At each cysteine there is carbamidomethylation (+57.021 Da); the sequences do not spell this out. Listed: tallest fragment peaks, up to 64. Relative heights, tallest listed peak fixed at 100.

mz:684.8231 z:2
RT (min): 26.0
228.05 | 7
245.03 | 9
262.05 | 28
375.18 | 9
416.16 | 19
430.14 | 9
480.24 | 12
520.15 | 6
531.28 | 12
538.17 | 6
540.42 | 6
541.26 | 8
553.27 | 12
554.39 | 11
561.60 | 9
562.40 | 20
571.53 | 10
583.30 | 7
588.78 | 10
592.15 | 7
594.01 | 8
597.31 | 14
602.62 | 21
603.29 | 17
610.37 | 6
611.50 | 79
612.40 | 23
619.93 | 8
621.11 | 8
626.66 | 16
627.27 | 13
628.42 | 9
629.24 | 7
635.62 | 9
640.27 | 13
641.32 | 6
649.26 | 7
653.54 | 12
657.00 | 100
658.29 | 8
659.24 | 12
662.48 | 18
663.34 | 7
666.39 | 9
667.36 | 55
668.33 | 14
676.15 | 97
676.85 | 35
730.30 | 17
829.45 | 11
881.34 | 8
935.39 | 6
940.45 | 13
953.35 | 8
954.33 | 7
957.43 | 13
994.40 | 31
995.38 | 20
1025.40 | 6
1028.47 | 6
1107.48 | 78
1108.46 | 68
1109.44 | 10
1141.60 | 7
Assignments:
245.03,y2-NH3
262.05,y2
375.18,y3
603.29,y5
611.50,b12^2
676.15,parent-H2O^2
881.34,b9
940.45,y8
994.40,b10
995.38,b10 iso1
1107.48,b11
1108.46,b11 iso1
Suggested sequence: VSGGQAHEDLLNE [secure]
Modifications: none
Bonds covered: 6 of 12
Measured neutral mass: 1367.632 Da
Order not fixed by the main ion series: V1-Q5, A6-E8

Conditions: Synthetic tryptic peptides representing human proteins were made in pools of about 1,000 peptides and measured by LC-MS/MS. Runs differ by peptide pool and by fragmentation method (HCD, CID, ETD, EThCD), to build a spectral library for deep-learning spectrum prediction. Sample conditions: run type: standard; material: synthetic tryptic peptide pool. Which instrument and fragmentation? Orbitrap Fusion ETD and CID. Fragment masses are of low resolution, good to about 0.5 m/z. Origin: chemical peptide synthesis.